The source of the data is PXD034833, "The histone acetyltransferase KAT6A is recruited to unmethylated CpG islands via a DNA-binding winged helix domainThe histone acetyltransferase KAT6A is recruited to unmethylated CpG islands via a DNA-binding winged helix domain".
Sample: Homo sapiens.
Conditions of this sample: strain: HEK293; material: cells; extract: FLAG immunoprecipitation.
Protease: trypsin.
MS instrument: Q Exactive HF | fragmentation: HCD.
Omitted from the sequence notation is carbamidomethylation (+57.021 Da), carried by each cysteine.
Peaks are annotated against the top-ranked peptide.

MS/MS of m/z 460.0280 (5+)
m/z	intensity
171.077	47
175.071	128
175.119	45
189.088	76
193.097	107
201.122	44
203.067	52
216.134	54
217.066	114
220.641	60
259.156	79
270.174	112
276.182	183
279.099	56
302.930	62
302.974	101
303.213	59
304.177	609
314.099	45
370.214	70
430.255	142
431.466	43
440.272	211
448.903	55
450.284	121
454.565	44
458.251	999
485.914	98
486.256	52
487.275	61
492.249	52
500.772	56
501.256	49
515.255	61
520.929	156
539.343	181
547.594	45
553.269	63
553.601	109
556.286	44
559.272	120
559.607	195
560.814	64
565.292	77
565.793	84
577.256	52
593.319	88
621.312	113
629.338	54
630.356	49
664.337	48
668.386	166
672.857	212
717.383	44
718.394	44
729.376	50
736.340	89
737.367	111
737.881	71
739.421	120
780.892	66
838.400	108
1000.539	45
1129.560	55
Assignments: 458.251 [b4+], 304.177 [b2+], 672.857 [y11++], 440.272 [y3+], 559.607 [y14+++ iso1], 276.182 [a2+], 539.343 [y4+], 668.386 [y5+], 520.929 [y13+++], 430.255 [a4+], 175.071 [DS-CO internal], 559.272 [y14+++], 739.421 [y6+], 621.312 [b5+], 270.174 [y4++], 737.367 [y12++], 838.400 [y14++], 736.340 [b6+], 593.319 [a5+], 565.793 [y9++ iso1], 565.292 [y9++], 370.214 [y6++], 780.892 [y13++], 220.641 [y3++], 303.213 [y2+], 279.099 [YD internal], 500.772 [y8++], 1129.560 [y9+], 448.903 [y11+++], 629.338 [y10++], 216.134 [SK internal], 492.249 [y8-NH3++], 203.067 [DS internal], 664.337 [y11-NH3++], 1000.539 [y8+], 201.122 [b3++], 556.286 [y9-H2O++]
Call: RFPGYDSESKEFNAEVHRK
Certainty: firm
Calculated monoisotopic mass: 2295.1032 Da
Matched intensity: 74%
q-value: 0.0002
Protein's organism: Homo sapiens
Precursor neutral mass: 2295.104 Da